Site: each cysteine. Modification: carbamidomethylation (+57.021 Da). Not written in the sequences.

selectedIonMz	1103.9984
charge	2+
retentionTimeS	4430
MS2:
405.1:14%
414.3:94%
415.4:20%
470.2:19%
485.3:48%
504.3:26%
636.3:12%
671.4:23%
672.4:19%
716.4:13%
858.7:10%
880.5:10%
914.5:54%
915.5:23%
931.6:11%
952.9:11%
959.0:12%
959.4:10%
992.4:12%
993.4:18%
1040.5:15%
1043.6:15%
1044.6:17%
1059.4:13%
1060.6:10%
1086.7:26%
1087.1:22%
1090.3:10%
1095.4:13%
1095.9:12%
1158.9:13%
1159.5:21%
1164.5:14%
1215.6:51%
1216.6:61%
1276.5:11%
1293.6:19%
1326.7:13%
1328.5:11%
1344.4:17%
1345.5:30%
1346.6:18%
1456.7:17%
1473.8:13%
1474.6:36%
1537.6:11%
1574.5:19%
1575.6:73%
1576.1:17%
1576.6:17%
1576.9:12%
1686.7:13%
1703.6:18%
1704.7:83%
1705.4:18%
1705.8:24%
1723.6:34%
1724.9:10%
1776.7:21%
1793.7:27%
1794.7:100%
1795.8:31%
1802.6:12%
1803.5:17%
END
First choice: YQLVETEEGDEGGEGEAPLGK
Probability: 0.99
Modifications: none
Calculated mass: 2205.9914 Da
Mass error: -4.1 ppm
Explained intensity: 45%
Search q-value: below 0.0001
Protein: NAD(P)(+)--arginine ADP-ribosyltransferase (AB1Y20_013272, A0AB34IL50)
Protein positions: 292-312
Labelled peaks:
- b3, 405.1
- y4, 414.3
- y4 13C, 415.4
- y5, 485.3
- b4, 504.3
- y7, 671.4
- b6-H2O, 716.4
- y10, 914.5
- y10 13C, 915.5
- b8, 992.4
- y11, 1043.6
- b10, 1164.5
- y13, 1215.6
- b11-NH3, 1276.5
- b11, 1293.6
- y15-NH3, 1456.7
- y15, 1473.8
- b15-H2O, 1575.6
- y17-NH3, 1686.7
- b16-H2O, 1704.7
- b17-NH3, 1776.7
- b17, 1793.7

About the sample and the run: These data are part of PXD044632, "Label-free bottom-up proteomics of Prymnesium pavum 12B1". Source species: Prymnesium parvum. Experimental condition: strain: 12B1; material: lyophilized cell pellet; extract: tryptic peptides (urea/SDS lysate). Digestion was done with trypsin. Acquired on Orbitrap Fusion with CID. MS2 resolution: low (0.5 m/z tolerance).